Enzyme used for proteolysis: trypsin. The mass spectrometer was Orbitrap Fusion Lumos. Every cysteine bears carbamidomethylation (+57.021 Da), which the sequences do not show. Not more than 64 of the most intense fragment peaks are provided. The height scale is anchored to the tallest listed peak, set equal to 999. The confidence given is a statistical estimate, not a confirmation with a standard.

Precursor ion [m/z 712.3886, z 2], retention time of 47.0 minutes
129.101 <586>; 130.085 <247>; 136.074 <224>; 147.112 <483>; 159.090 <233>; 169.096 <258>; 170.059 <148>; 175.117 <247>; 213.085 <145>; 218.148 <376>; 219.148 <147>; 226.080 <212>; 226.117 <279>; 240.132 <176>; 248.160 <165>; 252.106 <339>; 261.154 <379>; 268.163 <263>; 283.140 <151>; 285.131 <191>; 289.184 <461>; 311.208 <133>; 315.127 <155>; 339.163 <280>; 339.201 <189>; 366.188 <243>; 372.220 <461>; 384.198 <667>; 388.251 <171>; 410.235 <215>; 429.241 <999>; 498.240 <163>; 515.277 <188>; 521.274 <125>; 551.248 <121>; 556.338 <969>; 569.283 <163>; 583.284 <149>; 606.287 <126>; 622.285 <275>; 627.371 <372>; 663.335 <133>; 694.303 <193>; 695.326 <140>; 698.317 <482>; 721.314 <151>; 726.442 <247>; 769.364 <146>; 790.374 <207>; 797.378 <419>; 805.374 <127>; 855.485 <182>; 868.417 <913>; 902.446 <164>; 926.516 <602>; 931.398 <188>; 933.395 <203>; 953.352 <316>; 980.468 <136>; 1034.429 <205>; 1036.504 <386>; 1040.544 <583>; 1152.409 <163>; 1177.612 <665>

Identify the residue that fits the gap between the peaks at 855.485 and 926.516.
They sit 71.031 apart, and that matches alanine (A) (residue mass 71.037).

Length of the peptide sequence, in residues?
14 residues.

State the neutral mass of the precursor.
1422.763 Da, which is the difference m/z − 1.00728 multiplied by 2.

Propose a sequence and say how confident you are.
1. VFHNAEVAPAVAAK (0.99)

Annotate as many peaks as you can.
147.11 is y1, 218.15 is y2, 289.18 is y3, 388.25 is y4, 556.34 is y6, 627.37 is y7, 726.44 is y8, 855.49 is y9, 926.52 is y10, 1040.54 is y11, 1177.61 is y12, 384.20 is b3, 498.24 is b4, 569.28 is b5, 698.32 is b6, 797.38 is b7, 868.42 is b8, 1036.50 is b10, 129.10 is y1-H2O, 130.09 is y1-NH3, 366.19 is b3-H2O, 219.15 is a2, 169.10 is internal AP, 240.13 is internal APA, 252.11 is internal HN, 268.16 is internal VAP, 285.13 is internal FH, 315.13 is internal NAE, 339.20 is internal VAPA, 410.24 is internal PAVAA

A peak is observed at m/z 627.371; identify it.
Peak m/z 627.371 -> y7: the last 7 residues (APAVAAK), charge 1+.

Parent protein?
Peptidase C45 hydrolase domain-containing protein (g.36661, A0A1B6EM68, Cuerna arida), residues 218 to 231.